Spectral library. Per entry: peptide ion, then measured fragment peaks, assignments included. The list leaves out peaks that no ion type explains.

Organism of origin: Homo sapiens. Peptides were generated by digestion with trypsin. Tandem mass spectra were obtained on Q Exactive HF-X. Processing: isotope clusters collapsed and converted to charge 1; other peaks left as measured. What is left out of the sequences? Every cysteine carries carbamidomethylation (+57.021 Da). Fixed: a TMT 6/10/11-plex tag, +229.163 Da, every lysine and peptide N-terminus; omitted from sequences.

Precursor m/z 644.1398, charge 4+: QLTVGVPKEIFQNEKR
[
- [102.05,2] (immonium E)
- [120.08,2] (immonium F)
- [175.12,4] (y1)
- [230.17,11] (tag ion)
- [330.23,2] (a1)
- [358.23,6] (b1)
- [471.31,3] (b2)
- [532.38,6] (y2)
- [554.35,2] (b3-H2O)
- [572.36,5] (b3)
- [584.36,3] (internal-PKE)
- [653.42,1] (b4-H2O)
- [671.43,2] (b4)
- [728.45,10] (b5)
- [758.43,2] (y4-NH3)
- [827.52,4] (b6)
- [1050.59,1] (y6)
- [1163.67,3] (y7)
- [1292.71,1] (y8)
- [1410.87,3] (b9)
- [1523.96,2] (b10)
- [1730.00,3] (y10-NH3)
- [1747.02,24] (y10)
- [1903.11,7] (y12)
- [2002.18,4] (y13)
- [2042.17,1] (b14)
- [2103.23,6] (y14)
- [2216.32,7] (y15)
- [2573.54,100] (parent)
]
Chance of being right: 99%

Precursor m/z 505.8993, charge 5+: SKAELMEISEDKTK
[
- [102.05,11] (immonium E)
- [104.05,11] (immonium M)
- [217.08,3] (internal-SE)
- [230.17,26] (tag ion)
- [373.25,3] (b3++)
- [376.28,21] (y1)
- [477.32,12] (y2)
- [530.82,3] (y5-H2O++)
- [834.58,28] (y3)
- [846.54,12] (a4)
- [874.54,87] (b4)
- [949.61,22] (y4)
- [959.63,19] (a5)
- [987.62,92] (b5)
- [1078.65,21] (y5)
- [1090.67,10] (a6)
- [1118.66,60] (b6)
- [1147.67,5] (y6-H2O)
- [1165.68,100] (y6)
- [1219.71,21] (a7)
- [1247.71,92] (b7)
- [1278.77,25] (y7)
- [1389.80,6] (y8-H2O)
- [1407.81,13] (y8)
]
Chance of being right: 99%